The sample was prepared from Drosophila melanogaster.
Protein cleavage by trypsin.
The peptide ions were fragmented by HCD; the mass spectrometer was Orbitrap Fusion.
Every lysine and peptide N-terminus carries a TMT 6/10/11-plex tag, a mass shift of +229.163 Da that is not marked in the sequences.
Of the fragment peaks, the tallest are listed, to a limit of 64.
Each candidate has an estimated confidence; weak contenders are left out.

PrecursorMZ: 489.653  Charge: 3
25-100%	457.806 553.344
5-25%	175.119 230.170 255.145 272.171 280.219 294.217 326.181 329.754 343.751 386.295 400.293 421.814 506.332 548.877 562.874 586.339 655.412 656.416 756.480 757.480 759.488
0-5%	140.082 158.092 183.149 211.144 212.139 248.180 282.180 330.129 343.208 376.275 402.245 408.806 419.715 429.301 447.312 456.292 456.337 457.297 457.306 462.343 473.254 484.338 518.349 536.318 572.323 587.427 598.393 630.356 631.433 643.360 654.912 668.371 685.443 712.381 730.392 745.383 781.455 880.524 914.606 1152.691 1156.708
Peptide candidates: {"KVIDPIAPR": "near certain"}
Chemical formula: C62[13C]8H121N15[15N]2O16; Bond coverage: 8 of 8; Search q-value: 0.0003; Source protein: Bifunctional glutamate/proline--tRNA ligase (GluProRS, P28668); Location: 504-512; Taxon: Drosophila melanogaster; Residues the ladder does not order: none
Assigned peaks:
158.09	y1-NH3
175.12	y1
183.15	int(PI-CO)
211.14	int(PI)
230.17	tag ion
255.15	y2-NH3
272.17	y2
282.18	int(PIA)
294.22	b1²⁺
326.18	y3-NH3
343.21	y3
343.75	b2²⁺
400.29	b3²⁺
456.29	y4
457.81	b4²⁺
506.33	b5²⁺
536.32	y5-NH3
553.34	y5
562.87	b6²⁺
587.43	b1
598.39	b7²⁺
668.37	y6
781.46	y7
880.52	y8
914.61	b4